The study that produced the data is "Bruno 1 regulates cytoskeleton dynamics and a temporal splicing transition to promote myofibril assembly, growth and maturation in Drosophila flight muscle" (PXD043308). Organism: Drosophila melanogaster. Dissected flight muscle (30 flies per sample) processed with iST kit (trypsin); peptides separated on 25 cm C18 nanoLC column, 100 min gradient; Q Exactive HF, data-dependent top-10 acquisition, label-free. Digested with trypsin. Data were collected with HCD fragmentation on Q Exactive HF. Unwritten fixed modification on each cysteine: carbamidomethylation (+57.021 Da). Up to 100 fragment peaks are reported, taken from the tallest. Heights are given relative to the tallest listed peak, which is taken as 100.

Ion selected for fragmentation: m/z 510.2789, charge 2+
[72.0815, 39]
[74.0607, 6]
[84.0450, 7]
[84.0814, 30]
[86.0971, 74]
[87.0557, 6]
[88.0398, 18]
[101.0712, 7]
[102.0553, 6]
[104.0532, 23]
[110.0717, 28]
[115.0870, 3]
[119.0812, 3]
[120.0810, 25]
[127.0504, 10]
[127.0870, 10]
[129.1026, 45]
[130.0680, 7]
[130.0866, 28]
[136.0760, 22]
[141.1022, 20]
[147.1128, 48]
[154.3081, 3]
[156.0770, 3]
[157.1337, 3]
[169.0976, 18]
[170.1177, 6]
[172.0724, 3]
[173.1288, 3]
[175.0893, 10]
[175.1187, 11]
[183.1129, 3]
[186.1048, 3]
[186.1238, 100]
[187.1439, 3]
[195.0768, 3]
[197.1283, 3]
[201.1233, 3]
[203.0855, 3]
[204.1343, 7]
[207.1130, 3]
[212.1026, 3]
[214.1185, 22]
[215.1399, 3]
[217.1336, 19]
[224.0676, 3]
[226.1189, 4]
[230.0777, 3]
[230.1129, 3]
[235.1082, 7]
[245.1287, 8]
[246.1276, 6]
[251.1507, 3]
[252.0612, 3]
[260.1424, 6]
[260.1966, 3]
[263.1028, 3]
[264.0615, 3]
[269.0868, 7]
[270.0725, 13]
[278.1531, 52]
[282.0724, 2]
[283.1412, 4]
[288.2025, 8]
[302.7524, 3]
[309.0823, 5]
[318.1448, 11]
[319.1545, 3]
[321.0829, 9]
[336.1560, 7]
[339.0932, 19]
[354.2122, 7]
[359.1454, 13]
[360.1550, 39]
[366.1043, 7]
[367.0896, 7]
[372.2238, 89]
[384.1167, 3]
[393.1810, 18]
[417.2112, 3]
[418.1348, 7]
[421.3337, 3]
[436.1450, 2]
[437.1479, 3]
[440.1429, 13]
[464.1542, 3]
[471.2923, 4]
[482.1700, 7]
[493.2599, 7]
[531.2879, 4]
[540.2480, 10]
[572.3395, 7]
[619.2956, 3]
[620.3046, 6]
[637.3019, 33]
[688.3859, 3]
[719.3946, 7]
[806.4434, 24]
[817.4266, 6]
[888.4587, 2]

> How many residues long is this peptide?
10 residues in total.

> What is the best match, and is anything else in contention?
NVSFTVPAGK - 99%

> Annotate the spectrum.
imm. V 72.0815, imm. T 74.0607, imm. K-NH3 84.0814, a(1) 87.0557, imm. F 120.0810, y(1)-H2O 129.1026, y(1)-NH3 130.0866, y(1) 147.1128, a(2) 186.1238, y(2) 204.1343, b(2) 214.1185, PAG internal 226.1189, b(3)-H2O 283.1412, SFT-H2O internal 318.1448, SFT internal 336.1560, y(4)-H2O 354.2122, y(4) 372.2238, y(5) 471.2923, y(6) 572.3395, y(8) 806.4434

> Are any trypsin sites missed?
Zero missed sites.

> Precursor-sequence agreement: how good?
We calculate m/z 510.2796, so the error is -1.5 ppm.

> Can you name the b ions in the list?
b2.